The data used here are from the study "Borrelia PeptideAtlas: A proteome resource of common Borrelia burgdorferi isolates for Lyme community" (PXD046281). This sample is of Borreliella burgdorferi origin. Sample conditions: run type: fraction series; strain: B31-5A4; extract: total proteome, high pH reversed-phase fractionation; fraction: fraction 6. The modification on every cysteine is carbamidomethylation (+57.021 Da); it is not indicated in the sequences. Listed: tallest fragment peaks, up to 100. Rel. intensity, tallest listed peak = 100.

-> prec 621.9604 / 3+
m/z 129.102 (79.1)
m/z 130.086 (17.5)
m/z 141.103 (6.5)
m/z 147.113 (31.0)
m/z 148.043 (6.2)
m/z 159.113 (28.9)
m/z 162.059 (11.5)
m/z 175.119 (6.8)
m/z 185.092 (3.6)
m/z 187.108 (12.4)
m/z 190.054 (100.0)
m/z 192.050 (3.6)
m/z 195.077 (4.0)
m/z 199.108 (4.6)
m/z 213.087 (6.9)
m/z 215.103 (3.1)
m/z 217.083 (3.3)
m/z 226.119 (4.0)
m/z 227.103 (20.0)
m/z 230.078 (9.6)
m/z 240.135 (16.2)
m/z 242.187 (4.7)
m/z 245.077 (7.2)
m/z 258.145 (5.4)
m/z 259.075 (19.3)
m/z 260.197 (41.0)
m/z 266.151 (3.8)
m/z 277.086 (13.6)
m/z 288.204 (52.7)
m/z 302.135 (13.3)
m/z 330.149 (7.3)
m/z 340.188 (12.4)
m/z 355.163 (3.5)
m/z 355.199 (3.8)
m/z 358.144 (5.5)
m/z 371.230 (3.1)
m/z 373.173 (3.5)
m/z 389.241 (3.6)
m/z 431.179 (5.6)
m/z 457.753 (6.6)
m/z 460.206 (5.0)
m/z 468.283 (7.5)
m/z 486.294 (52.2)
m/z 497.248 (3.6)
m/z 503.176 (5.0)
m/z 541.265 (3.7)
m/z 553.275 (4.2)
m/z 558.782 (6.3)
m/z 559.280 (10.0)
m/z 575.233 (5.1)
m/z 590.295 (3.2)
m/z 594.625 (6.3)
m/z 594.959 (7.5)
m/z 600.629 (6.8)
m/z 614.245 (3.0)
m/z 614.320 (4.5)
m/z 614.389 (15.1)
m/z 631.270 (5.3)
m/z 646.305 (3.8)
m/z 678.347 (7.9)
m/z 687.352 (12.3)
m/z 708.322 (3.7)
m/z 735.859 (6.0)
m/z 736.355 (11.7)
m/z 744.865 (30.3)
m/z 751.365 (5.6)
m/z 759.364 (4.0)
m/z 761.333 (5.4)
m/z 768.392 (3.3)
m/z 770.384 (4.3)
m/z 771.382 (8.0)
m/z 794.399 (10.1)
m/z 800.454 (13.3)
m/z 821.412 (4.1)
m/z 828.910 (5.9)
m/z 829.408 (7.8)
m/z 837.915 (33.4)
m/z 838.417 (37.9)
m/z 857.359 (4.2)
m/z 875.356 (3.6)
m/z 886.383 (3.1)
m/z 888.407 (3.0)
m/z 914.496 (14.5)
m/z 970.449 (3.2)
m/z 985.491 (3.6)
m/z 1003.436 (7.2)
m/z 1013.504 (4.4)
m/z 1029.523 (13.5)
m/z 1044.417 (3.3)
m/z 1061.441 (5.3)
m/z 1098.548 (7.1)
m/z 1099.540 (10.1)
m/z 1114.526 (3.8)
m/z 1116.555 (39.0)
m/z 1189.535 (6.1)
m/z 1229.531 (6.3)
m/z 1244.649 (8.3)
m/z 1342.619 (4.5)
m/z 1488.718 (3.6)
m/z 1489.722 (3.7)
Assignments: y1 = 147.113 | y2 = 260.197 | y3 = 389.241 | y4 = 486.294 | y5 = 614.389 | y7 = 800.454 | y8 = 914.496 | y8 2+ = 457.753 | y9 = 1029.523 | y10 = 1116.555 | y10 2+ = 558.782 | y11 = 1244.649 | y12 2+ = 687.352 | y13 = 1488.718 | y13 2+ = 744.865 | y14 2+ = 794.399 | y15 2+ = 837.915 | b1 = 190.054 | b2 = 277.086 | y1-H2O = 129.102 | y1-NH3 = 130.086 | y2-H2O = 242.187 | y3-H2O = 371.230 | y4-H2O = 468.283 | y10-H2O = 1098.548 | y11-NH3 2+ = 614.320 | y12-H2O 2+ = 678.347 | y13-H2O 2+ = 735.859 | y13-NH3 2+ = 736.355 | y15-H2O 2+ = 828.910 | y15-NH3 2+ = 829.408 | b2-CH4SO = 213.087 | b2-H2O = 259.075 | b3-H2O = 358.144 | b8-CH4SO = 886.383 | a1 = 162.059 | precursor-CH4SO 3+ = 600.629 | internal SV-CO = 159.113 | internal SV = 187.108 | internal PE-CO = 199.108 | internal VD = 215.103 | internal DE-CO = 217.083 | internal PE = 227.103 | internal DN = 230.078 | internal EK-H2O = 240.135 | internal DE = 245.077 | internal EK = 258.145 | internal SVD = 302.135 | internal PEI = 340.188 | internal DEK-H2O = 355.163 | internal EKP = 355.199 | internal DEK = 373.173 | internal SVDE = 431.179 | internal DEKS = 460.206 | y15 2+ M+1 = 838.417 | y13 M+1 = 1489.722
Suggested sequence: [+42.0106]-M[+15.9949]SVDEKSDNGEKPEIK [confident]
Mods: acetylation on the N-terminus and oxidation on M1; Precursor mass error: +1.4 ppm; Matched intensity: 76%; Backbone bonds with an ion: 14 of 15; Neutral mass: 1862.859 Da